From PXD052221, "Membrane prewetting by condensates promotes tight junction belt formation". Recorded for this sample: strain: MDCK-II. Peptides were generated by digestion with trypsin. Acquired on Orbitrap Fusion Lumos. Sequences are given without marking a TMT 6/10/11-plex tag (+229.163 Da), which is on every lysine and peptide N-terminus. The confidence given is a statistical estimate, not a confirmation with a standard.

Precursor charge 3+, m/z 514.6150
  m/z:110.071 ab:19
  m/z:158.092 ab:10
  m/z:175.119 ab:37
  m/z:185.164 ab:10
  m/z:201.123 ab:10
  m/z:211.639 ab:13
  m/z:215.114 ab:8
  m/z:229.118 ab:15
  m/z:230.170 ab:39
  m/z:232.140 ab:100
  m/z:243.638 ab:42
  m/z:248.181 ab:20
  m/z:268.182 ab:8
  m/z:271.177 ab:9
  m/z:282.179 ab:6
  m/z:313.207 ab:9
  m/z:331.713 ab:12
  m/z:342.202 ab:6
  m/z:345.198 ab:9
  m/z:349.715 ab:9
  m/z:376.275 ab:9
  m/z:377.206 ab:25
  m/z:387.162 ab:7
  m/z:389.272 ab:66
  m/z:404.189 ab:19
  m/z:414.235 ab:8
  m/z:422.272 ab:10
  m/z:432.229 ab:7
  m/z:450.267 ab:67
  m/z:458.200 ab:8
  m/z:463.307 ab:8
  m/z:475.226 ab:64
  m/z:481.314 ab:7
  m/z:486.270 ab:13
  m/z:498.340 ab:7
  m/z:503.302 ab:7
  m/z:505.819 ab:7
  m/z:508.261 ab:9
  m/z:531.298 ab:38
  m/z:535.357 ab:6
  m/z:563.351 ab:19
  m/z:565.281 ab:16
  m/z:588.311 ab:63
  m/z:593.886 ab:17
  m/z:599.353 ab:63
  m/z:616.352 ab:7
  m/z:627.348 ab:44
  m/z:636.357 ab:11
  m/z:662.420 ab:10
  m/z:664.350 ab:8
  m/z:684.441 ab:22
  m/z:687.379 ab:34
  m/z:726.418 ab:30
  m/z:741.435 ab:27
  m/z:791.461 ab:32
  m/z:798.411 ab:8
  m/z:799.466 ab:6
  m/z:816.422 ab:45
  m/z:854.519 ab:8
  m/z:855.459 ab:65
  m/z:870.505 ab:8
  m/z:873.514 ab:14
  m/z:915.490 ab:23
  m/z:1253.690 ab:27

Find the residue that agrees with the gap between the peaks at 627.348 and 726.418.
Gap 99.070: valine (V), residue mass 99.068.

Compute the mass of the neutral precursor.
Mass (neutral) 1540.823 Da, computed as (m/z − 1.00728) × 3.

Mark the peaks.
175.119: y(1)
232.140: y(2)
404.189: y(4)
475.226: y(5)
588.311: y(6)
687.379: y(7)
816.422: y(8)
915.490: y(9)
377.206: b(1)
627.348: b(3)
726.418: b(4)
855.459: b(5)
158.092: y(1)-NH3
215.114: y(2)-NH3
387.162: y(4)-NH3
458.200: y(5)-NH3
798.411: y(8)-H2O
450.267: b(2)-CH4SO
563.351: b(3)-CH4SO
662.420: b(4)-CH4SO
791.461: b(5)-CH4SO
486.270: a(2)
599.353: a(3)
201.123: internal VE-CO
229.118: internal VE
342.202: internal IVE
110.071: imm(H)
230.170: whole tag

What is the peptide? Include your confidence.
M(ox)HIVEVLAGDGR
How sure: confident, 99%

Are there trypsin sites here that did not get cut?
None.